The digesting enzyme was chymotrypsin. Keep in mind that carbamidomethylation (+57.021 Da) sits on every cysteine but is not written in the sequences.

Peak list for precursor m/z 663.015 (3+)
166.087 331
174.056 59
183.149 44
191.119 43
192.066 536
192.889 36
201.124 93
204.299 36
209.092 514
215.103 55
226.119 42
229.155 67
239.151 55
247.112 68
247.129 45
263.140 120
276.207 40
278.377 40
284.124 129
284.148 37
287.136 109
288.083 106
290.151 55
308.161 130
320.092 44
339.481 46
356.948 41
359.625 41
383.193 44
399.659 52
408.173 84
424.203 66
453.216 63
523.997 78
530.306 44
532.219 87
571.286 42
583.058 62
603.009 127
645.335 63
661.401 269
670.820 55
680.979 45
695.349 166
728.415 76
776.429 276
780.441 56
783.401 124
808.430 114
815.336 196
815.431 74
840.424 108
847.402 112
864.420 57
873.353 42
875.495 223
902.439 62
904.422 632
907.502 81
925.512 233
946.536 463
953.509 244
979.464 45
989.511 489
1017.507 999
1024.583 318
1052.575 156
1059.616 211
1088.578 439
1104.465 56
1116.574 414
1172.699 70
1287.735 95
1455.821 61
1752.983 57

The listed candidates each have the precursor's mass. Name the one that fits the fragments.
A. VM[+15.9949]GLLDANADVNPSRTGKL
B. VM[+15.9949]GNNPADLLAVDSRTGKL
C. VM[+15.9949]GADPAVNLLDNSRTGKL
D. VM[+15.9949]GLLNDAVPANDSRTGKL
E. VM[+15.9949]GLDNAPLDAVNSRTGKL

Best fit: B
For the b and y ions, the match counts are 5 for A, 14 for B, 3 for C, 5 for D and 3 for E.

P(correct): 0.99
What each peak is:
ion	m/z
y(4)-17^2	201.124
b(2)	247.112
internal PAD	284.124
y(10)^2	530.306
b(5)	532.219
y(6)	661.401
y(14)^2	728.415
y(7)	776.429
b(8)	815.336
b(17)^2	864.420
y(8)	875.495
y(9)	946.536
y(10)	1059.616
y(11)	1172.699
y(12)	1287.735
y(14)	1455.821